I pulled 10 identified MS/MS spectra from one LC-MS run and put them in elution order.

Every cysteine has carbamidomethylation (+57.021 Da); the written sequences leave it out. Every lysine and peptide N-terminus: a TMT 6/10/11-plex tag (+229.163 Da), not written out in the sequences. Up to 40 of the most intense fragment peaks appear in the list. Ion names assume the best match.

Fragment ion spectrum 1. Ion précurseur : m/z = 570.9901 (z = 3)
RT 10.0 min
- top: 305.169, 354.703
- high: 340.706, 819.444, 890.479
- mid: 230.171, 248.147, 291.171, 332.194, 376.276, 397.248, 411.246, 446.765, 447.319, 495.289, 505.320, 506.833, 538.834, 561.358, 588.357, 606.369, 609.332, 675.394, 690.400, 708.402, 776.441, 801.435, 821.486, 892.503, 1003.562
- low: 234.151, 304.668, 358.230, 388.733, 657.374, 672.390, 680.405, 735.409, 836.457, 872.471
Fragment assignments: y2 +KA = 447.319 | y3 +N = 561.358 | y4 +E = 690.400 | y5 +E = 819.444 | y6 +A = 890.479 | y7 +I = 1003.562 | b1 +Q = 358.230 | b2 +H = 495.289 | b2(2+) = 248.147 | b3 +N = 609.332 | b3(2+) = 305.169 | b4 +V = 708.402 | b4(2+) = 354.703 | b5 +I = 821.486 | b5(2+) = 411.246 | b6(2+) +A = 446.765 | y4-H2O = 672.390 | y5-H2O = 801.435 | y6-H2O = 872.471 | a4 = 680.405 | tag ion = 230.171
Best hit: QHNVIAEENKA
Reliability: confident
Calculated mass: 1709.9466 Da; Precursor error: +1.1 ppm; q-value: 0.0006; Precursor neutral mass: 1709.948 Da

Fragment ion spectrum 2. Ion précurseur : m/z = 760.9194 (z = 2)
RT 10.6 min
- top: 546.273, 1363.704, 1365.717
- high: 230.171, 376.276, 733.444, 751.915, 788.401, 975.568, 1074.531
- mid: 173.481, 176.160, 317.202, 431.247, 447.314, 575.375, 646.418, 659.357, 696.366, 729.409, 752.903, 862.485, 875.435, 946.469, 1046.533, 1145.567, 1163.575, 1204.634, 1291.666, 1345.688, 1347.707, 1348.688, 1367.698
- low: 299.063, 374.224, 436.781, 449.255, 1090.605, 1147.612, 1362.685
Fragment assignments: y1 +K = 376.276 | y2 +A = 447.314 | y3 +Q = 575.375 | y4 +A = 646.418 | y5 +S = 733.444 | y6 +E = 862.485 | y7 +L = 975.568 | y8 +D = 1090.605 | y9 +G = 1147.612 | y10 +G = 1204.634 | b1 +S = 317.202 | b2 +G = 374.224 | b3 +G = 431.247 | b4 +D = 546.273 | b5 +L = 659.357 | b6 +E = 788.401 | b7 +S = 875.435 | b8 +A = 946.469 | b9 +Q = 1074.531 | b10 +A = 1145.567 | a9 = 1046.533 | prec-H2O(2+) = 751.915 | tag ion = 230.171
Best hit: SGGDLESAQAK
Reliability: confident
Calculated mass: 1519.8248 Da; Precursor error: -0.4 ppm; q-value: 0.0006; Species: Chlamydomonas reinhardtii; Precursor neutral mass: 1519.824 Da

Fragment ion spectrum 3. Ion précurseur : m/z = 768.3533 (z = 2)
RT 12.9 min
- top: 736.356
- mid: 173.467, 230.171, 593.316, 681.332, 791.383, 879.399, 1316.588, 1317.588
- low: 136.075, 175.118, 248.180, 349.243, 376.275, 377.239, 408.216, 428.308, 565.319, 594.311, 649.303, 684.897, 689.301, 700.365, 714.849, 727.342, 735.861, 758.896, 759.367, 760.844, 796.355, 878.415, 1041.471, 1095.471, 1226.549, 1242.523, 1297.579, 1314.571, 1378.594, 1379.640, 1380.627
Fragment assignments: y1 +R = 175.118 | y5 = 594.311 | y6 +S = 681.332 | y7 +D = 796.355 | b1 +F = 377.239 | b3 +TD = 593.316 | y8-CH4SO = 879.399 | y10-CH4SO = 1095.471 | b5-CH4SO = 791.383 | b6-CH4SO = 878.415 | b7-CH4SO = 1041.471 | b9-CH4SO = 1226.549 | a1 = 349.243 | a3 = 565.319 | prec-CH4SO(2+) = 736.356 | imm Y = 136.075 | tag ion = 230.171
Best hit: FTDM[Oxidation]DSYNAAR
Reliability: confident
Calculated mass: 1534.6925 Da; Precursor error: -0.3 ppm; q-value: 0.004; Species: Chlamydomonas reinhardtii; Precursor neutral mass: 1534.692 Da

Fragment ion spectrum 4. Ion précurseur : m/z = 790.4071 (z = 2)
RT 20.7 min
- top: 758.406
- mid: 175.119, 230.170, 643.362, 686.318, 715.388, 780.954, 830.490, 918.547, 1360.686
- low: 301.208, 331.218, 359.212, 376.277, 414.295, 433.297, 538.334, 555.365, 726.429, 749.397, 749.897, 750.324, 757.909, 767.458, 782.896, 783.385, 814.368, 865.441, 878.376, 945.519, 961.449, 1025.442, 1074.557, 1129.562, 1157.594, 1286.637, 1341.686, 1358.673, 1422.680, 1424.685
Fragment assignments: y1 +R = 175.119 | y5 = 555.365 | y7 +QF = 830.490 | y8 +D = 945.519 | y9 +E = 1074.557 | b1 +E = 359.212 | b4 +M[Oxidation]ED = 750.324 | b5 +Q = 878.376 | b6 +F = 1025.442 | y5-NH3 = 538.334 | y10-CH4SO = 1157.594 | b4-CH4SO = 686.318 | b6-CH4SO = 961.449 | b10-CH4SO = 1341.686 | a1 = 331.218 | prec-CH4SO(2+) = 758.406 | tag ion = 230.170
Best hit: EM[Oxidation]EDQFPAVIR
Reliability: fairly confident
Calculated mass: 1578.7915 Da; Precursor error: +5.2 ppm; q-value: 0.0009; Species: Chlamydomonas reinhardtii; Precursor neutral mass: 1578.800 Da

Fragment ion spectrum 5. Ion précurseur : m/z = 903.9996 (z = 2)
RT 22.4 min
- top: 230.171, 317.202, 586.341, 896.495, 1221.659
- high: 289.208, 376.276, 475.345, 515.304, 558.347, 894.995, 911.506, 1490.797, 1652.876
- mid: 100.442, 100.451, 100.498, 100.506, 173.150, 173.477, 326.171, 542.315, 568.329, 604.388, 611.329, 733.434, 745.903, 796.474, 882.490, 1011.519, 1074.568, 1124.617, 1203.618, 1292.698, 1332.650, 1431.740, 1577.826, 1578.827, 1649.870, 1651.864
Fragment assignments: y1 +K = 376.276 | y2 +V = 475.345 | y3 +E = 604.388 | y4 +E = 733.434 | y5 +Y = 896.495 | y6 +D = 1011.519 | y8 +PL = 1221.659 | y8(2+) = 611.329 | y9 +A = 1292.698 | y11 +PT = 1490.797 | y11(2+) = 745.903 | b1 +S = 317.202 | b3 +PT = 515.304 | b4 +A = 586.341 | b6 +PL = 796.474 | b7 +D = 911.506 | b8 +Y = 1074.568 | b9 +E = 1203.618 | b10 +E = 1332.650 | b4-H2O = 568.329 | a1 = 289.208 | a4 = 558.347 | prec-H2O(2+) = 894.995 | PLD internal = 326.171 | tag ion = 230.171
Best hit: SPTAPLDYEEVK
Reliability: confident
Calculated mass: 1805.9817 Da; Precursor error: +1.6 ppm; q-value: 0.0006; Precursor neutral mass: 1805.985 Da

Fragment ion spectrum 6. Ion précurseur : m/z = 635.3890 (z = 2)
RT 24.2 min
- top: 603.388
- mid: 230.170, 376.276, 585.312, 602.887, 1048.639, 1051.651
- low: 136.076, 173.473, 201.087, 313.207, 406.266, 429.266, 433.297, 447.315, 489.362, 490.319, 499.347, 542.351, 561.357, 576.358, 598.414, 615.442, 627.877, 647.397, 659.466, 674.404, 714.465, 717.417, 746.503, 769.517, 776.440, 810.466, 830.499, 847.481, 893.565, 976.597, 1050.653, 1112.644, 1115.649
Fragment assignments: y1 +K = 376.276 | y2 +L = 489.362 | y4 +GI = 659.466 | y5 +S = 746.503 | y6 +F = 893.565 | b5-CH4SO = 717.417 | b6-CH4SO = 830.499 | prec-CH4SO(2+) = 603.388 | tag ion = 230.170
Best hit: M[Oxidation]FSGILK
Reliability: fairly confident
Calculated mass: 1268.7568 Da; Precursor error: +5.2 ppm; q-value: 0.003; Precursor neutral mass: 1268.763 Da

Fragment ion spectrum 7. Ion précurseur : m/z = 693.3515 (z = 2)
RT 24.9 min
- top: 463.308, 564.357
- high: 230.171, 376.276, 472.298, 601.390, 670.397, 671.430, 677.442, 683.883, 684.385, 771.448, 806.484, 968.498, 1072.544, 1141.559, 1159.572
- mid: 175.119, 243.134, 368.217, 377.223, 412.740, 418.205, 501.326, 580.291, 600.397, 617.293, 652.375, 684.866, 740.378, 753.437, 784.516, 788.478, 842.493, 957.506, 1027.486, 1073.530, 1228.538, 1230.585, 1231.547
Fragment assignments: y1 +R = 175.119 | y3 +NE = 418.205 | y8 = 1027.486 | b4 = 740.378 | b6 +LD = 968.498 | tag ion = 230.171
Best hit: EFSFLDNER
Reliability: fairly confident
Calculated mass: 1384.6826 Da; Precursor error: +4.2 ppm; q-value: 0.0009; Species: Chlamydomonas reinhardtii; Precursor neutral mass: 1384.688 Da

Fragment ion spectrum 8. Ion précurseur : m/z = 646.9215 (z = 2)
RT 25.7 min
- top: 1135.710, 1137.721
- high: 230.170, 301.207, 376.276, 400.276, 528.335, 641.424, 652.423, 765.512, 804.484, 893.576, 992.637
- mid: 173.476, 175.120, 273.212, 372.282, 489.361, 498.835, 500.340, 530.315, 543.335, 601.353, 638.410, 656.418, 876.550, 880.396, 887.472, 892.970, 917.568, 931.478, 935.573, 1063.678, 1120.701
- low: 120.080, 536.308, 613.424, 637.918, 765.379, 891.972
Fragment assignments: y1 +K = 376.276 | y2 +L = 489.361 | y3 +Y = 652.423 | y4 +L = 765.512 | y5 +Q = 893.576 | y6 +V = 992.637 | b1 +A = 301.207 | b2 +V = 400.276 | b3 +Q = 528.335 | b4 +L = 641.424 | b5 +Y = 804.484 | b6 +L = 917.568 | a1 = 273.212 | a2 = 372.282 | a3 = 500.340 | a4 = 613.424 | prec-H2O(2+) = 637.918 | prec-NH3(2+) = 638.410 | tag ion = 230.170
Best hit: AVQLYLK
Reliability: confident
Calculated mass: 1291.8270 Da; Precursor error: +1.2 ppm; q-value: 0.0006; Species: Chlamydomonas reinhardtii; Precursor neutral mass: 1291.828 Da

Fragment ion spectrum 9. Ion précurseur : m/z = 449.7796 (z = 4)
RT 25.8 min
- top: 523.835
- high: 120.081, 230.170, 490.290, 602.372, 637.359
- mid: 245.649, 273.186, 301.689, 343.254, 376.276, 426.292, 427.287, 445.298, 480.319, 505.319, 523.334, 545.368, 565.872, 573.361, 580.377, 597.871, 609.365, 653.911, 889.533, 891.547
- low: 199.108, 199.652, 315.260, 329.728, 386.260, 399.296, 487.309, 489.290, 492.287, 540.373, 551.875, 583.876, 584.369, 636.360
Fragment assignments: y1 +K = 376.276 | y2 +E = 505.319 | y3 +P = 602.372 | y3(2+) = 301.689 | y4(2+) +K = 480.319 | y5(2+) +S = 523.835 | y6(2+) +L = 580.377 | y7(2+) +F = 653.911 | b1 +L = 343.254 | b2 +M[Oxidation] = 490.290 | b3 +F = 637.359 | b6(2+) +LSK = 597.871 | y2-H2O = 487.309 | b2-CH4SO = 426.292 | b3-CH4SO = 573.361 | a1 = 315.260 | a3 = 609.365 | SK-H2O internal = 427.287 | SK internal = 445.298 | imm F = 120.081 | tag ion = 230.170
Best hit: LM[Oxidation]FLSKPEK
Reliability: confident
Calculated mass: 1795.0886 Da; Precursor error: +0.4 ppm; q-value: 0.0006; Species: Chlamydomonas reinhardtii; Precursor neutral mass: 1795.089 Da

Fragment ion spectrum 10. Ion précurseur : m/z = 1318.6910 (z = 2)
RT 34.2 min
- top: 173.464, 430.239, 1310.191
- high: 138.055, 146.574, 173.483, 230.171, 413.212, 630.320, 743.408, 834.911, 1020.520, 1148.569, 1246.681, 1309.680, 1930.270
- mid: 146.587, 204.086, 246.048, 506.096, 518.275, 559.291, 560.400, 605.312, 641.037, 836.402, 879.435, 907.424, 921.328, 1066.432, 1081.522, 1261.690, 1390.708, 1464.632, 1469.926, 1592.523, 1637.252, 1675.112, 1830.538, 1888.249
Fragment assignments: y4 = 430.239 | y5 +E = 559.291 | y6 +A = 630.320 | y7 +L = 743.408 | y11 = 1246.681 | b4 = 518.275 | b5 +S = 605.312 | b8 +SGS = 836.402 | b9 +A = 907.424 | b10 +L = 1020.520 | b11 +Q = 1148.569 | b13 +LE = 1390.708 | y4-NH3 = 413.212 | a9 = 879.435 | prec-H2O(2+) = 1309.680 | prec-NH3(2+) = 1310.191 | tag ion = 230.171
Best hit: SGGSSSGSALQLENYLLLAEPSAR
Reliability: fairly confident
Calculated mass: 2635.3656 Da; Precursor error: +0.7 ppm; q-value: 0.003; Species: Chlamydomonas reinhardtii; Precursor neutral mass: 2635.367 Da

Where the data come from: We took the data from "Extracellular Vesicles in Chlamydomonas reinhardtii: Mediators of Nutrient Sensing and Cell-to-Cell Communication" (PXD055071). The sample analysed here came from Chlamydomonas reinhardtii. The sample: material: extracellular vesicles from culture medium. Peptides were produced with trypsin as the protease. MS instrument: Orbitrap Fusion | fragmentation: HCD.